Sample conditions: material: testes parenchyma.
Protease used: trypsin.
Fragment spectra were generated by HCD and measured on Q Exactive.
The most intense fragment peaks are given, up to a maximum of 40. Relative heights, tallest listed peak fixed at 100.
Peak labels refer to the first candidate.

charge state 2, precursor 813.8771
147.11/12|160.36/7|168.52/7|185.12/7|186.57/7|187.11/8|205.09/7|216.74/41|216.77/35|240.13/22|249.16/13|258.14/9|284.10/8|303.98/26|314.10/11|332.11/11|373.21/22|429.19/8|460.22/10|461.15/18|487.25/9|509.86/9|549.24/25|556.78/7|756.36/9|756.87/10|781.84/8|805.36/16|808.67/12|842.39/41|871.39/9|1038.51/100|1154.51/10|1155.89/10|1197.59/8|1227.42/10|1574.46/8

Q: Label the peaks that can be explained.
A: 147.11 y1; 258.14 y2-H2O; 314.10 b3-H2O; 332.11 b3; 373.21 y3; 461.15 b4; 487.25 y4; 756.36 y13++; 756.87 y13++ isotope; 805.36 prec-NH3++; 842.39 y7; 1038.51 y9

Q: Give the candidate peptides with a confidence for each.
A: DSEEKPVPEENPEK
Confidence: 99%

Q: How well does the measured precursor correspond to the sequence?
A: Referenced to the computed m/z of 813.8783, the error is -1.5 ppm.

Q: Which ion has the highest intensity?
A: Peak m/z 1038.51 -> y9: the last 9 residues (PVPEENPEK), charge 1+.

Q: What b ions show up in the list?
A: b3 and b4.